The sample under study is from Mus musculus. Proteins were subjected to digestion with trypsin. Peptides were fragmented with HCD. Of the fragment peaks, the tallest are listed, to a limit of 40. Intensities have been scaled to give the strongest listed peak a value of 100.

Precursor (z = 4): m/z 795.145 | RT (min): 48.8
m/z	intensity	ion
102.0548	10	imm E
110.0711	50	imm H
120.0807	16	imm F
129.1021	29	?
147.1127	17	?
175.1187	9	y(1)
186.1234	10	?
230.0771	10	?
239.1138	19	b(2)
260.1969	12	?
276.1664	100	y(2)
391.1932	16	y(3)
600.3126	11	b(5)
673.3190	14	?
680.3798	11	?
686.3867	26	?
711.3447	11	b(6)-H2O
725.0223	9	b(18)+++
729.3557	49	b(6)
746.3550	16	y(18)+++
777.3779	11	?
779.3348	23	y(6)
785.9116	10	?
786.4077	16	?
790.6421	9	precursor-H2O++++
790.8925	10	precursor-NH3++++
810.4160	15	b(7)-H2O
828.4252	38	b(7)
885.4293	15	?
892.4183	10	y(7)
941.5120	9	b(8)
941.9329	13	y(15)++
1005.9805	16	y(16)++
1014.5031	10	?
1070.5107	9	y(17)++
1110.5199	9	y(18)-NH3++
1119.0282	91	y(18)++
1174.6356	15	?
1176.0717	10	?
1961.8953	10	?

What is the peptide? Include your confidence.
- HTTIFEVLPEKADRDQYELLC[Carbamidomethyl]LDN[Deamidated]TR (99%)

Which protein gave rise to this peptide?
Serotransferrin (Tf, Q921I1), residues 226 to 251.

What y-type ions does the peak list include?
y1, y2, y3, y6, y7, y15, y16, y17 and y18.

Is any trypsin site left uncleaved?
The count is 2, after K11 and R14.

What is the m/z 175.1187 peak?
Peak m/z 175.1187 -> y(1): the last residue (R), charge 1+.